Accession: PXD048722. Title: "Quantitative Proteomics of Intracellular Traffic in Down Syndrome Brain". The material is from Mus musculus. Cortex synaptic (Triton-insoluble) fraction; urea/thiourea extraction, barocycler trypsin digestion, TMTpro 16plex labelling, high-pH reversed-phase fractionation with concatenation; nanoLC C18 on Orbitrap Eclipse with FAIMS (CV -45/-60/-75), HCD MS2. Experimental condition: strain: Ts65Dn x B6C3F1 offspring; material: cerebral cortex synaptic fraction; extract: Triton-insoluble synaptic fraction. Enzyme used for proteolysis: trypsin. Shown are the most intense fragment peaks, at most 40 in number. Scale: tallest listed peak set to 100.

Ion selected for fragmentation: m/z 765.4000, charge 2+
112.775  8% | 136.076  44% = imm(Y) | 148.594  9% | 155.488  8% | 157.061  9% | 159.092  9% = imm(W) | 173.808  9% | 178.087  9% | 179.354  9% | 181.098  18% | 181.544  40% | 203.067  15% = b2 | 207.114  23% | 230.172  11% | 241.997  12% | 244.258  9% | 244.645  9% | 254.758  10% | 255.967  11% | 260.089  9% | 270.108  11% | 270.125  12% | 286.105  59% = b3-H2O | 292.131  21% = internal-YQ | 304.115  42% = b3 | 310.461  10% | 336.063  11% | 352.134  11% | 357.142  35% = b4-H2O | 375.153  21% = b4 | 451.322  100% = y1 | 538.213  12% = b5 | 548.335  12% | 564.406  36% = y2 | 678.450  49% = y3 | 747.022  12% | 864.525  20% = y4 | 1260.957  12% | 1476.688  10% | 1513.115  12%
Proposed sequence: SDTAYQWNLK(+304.21) (0.99)
Modified residues: a TMTpro tag on K10 | Elemental formula: C63[13C]7H105N15[15N]2O21 | Calculated mass: 1528.7846 Da | Bonds covered: 8 of 9 | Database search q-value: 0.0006 | Source protein: Oligodendrocyte-myelin glycoprotein (Omg, Q63912) | Protein's organism: Mus musculus | Measured neutral mass: 1528.785 Da | Residues whose order the peaks leave open: S1-D2